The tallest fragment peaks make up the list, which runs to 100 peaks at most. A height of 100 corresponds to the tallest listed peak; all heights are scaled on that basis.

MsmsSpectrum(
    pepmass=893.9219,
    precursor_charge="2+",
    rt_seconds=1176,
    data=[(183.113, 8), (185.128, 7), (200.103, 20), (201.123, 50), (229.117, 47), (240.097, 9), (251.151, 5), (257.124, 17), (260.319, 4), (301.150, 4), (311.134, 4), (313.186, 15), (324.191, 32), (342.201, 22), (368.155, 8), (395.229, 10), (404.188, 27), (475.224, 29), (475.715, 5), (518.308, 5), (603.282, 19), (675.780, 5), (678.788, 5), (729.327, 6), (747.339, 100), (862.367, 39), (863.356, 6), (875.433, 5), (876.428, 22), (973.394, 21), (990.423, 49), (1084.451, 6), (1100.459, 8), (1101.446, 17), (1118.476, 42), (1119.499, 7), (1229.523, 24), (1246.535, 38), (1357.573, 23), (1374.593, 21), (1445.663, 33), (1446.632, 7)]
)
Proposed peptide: EVLAQQQQDGSGAAGGDR
ID confidence: 99%
Close rivals: none
Chemical formula: C70H115N25O30
Precursor error: +2.8 ppm
Backbone bonds with an ion: 11 of 17
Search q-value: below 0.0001
Protein's organism: Leishmania mexicana
Precursor neutral mass: 1785.829 Da
Order not fixed by the main ion series: E1-V2, G10-S11, G12-A13, G15-R18
Fragment ions: {"747.339": "y9", "201.123": "a2", "990.423": "y11", "229.117": "b2", "1118.476": "y12", "862.367": "y10", "1246.535": "y13", "324.191": "b3-H2O", "475.224": "y5", "404.188": "y4", "1229.523": "y13-NH3", "1357.573": "y14-NH3", "342.201": "b3", "973.394": "y11-NH3", "1374.593": "y14", "200.103": "int AQ", "603.282": "y7", "1101.446": "y12-NH3", "257.124": "int QQ", "313.186": "int LAQ", "395.229": "b4-H2O", "1100.459": "y12-H2O", "185.128": "int LA", "729.327": "y9-H2O", "678.788": "y14-H2O++"}

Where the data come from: The biological source of the sample is Leishmania mexicana MHOM/GT/2001/U1103. Recorded for this sample: strain: MHOM/GT/2001/U1103 Cas9 T7; material: flagellar skeletons (axonemes) of promastigotes; genotype: parental (Cas9 T7); extract: detergent- and salt-insoluble flagellar skeleton fraction. The proteins had been digested by trypsin. Acquisition details: instrument Q Exactive, fragmentation HCD.